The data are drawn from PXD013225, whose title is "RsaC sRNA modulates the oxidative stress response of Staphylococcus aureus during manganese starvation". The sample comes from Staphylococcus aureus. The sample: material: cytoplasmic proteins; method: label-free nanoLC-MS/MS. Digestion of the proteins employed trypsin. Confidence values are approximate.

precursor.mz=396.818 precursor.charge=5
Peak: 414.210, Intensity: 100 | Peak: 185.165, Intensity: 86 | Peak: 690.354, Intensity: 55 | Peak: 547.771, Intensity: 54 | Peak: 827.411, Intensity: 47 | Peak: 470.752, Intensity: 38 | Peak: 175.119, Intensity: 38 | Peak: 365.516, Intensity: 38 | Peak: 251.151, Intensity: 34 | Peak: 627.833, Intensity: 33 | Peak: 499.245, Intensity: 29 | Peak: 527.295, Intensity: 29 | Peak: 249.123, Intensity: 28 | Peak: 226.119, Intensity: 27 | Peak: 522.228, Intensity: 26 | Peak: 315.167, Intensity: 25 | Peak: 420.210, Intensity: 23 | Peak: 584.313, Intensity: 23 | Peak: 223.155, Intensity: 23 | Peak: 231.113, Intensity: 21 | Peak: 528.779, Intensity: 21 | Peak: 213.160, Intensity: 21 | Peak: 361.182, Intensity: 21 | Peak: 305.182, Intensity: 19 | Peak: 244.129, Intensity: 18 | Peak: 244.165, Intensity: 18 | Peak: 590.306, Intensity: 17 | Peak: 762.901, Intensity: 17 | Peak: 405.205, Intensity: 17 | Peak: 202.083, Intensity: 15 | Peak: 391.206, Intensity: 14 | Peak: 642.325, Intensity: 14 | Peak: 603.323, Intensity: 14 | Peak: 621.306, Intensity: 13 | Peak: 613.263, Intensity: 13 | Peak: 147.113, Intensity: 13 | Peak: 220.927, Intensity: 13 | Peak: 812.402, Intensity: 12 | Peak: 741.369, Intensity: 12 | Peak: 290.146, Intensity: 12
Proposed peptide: LVDKAAQSNLIHSNKADR
Certainty: 99%
Theoretical neutral mass: 1979.0548 Da; Intensity explained: 61%; Bond coverage: 12 of 17; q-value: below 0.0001; Source protein: Small ribosomal subunit protein bS20 (rpsT, Q99TR3); Residues: 56-73; Organism: Staphylococcus aureus; Precursor neutral mass: 1979.054 Da
Annotated peaks:
- y1+, 175.119
- a2+, 185.165
- int SN, 202.083
- b2+, 213.160
- int IH-CO, 223.155
- int DK, 244.129
- int IH, 251.151
- y2+, 290.146
- int DKA, 315.167
- y3+, 361.182
- y7-H2O++, 405.205
- y7++, 414.210
- y8++, 470.752
- y9++, 527.295
- y10++, 584.313
- y5+, 603.323
- y11++, 627.833
- y6+, 690.354
- y14++, 762.901
- y7+, 827.411